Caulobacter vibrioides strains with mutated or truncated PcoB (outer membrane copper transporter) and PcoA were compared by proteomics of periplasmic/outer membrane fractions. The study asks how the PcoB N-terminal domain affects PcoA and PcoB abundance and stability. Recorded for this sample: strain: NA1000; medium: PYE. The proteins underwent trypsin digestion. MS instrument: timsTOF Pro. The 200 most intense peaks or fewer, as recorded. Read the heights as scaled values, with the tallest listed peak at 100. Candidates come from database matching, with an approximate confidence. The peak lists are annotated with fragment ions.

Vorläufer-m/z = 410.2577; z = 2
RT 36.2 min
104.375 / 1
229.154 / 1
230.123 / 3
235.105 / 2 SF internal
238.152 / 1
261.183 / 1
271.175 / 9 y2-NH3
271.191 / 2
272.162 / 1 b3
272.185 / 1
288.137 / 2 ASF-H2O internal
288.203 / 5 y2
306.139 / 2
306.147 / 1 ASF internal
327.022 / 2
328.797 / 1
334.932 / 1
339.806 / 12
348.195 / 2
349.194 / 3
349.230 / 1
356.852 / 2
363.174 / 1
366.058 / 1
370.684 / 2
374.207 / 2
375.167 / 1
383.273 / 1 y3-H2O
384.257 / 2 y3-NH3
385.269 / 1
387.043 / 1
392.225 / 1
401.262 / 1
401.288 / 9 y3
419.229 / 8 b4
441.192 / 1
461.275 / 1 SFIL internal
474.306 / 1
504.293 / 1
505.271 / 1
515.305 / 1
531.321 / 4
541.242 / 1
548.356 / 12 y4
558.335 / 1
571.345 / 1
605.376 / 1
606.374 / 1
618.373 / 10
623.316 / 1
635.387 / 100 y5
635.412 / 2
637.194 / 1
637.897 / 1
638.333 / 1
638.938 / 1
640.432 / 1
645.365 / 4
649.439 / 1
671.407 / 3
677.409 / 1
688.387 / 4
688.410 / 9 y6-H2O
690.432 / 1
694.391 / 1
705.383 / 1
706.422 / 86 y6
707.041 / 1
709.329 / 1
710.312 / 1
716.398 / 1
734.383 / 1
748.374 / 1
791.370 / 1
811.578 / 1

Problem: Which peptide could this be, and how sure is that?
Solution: IASFILR
Conf.: very strong
Alternative assignments: none close

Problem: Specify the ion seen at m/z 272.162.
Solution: That's b3 at m/z 272.162, in other words the first 3 residues (IAS), charge 1+.